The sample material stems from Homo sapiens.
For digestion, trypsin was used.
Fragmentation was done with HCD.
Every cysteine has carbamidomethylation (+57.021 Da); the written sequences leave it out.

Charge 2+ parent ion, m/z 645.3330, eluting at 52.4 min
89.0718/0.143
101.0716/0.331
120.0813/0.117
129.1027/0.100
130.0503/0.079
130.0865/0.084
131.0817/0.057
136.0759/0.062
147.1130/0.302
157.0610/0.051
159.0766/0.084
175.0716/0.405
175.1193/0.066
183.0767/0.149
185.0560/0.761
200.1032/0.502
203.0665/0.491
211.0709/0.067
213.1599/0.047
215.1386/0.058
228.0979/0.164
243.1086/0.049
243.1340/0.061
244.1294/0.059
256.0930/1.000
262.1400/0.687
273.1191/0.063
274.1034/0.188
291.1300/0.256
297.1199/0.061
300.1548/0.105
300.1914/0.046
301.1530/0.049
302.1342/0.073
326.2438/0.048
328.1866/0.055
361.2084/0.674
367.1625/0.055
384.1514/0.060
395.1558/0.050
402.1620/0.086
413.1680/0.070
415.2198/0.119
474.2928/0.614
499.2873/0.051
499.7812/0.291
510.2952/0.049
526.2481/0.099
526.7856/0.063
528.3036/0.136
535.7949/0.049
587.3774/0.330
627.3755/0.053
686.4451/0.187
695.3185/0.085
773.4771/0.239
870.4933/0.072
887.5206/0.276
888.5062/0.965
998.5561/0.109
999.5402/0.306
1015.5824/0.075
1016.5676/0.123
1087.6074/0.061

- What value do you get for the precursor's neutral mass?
  Neutral mass: 1288.651 Da; formula: (m/z − 1.00728) × 2.

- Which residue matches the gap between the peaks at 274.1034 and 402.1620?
  Taking the difference yields 128.0586, in agreement with glutamine (Q), residue mass 128.0586.

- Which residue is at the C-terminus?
  Lysine, K.

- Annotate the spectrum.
  101.0716 → Q immonium
129.1027 → y1-H2O
130.0865 → y1-NH3
131.0817 → SA-CO internal
147.1130 → y1
159.0766 → SA internal
175.0716 → a2
185.0560 → b2-H2O
200.1032 → AQ internal
203.0665 → b2
213.1599 → VI internal
244.1294 → y2-H2O
256.0930 → b3-H2O
262.1400 → y2
274.1034 → b3
300.1914 → SVI internal
302.1342 → N[+0.9840]SV internal
326.2438 → VII internal
328.1866 → IVD internal
361.2084 → y3
384.1514 → b4-H2O
402.1620 → b4
415.2198 → N[+0.9840]SVI internal
474.2928 → y4
499.7812 → y9-H2O^2
535.7949 → y10-NH3^2
587.3774 → y5
686.4451 → y6
773.4771 → y7
870.4933 → y8-H2O
888.5062 → y8
998.5561 → y9-H2O
999.5402 → y9-NH3
1016.5676 → y9
1087.6074 → y10

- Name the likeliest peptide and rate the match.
  #1 DSAQN[+0.9840]SVIIVDK, secure

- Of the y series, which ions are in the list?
  y1, y2, y3, y4, y5, y6, y7, y8, y9 and y10.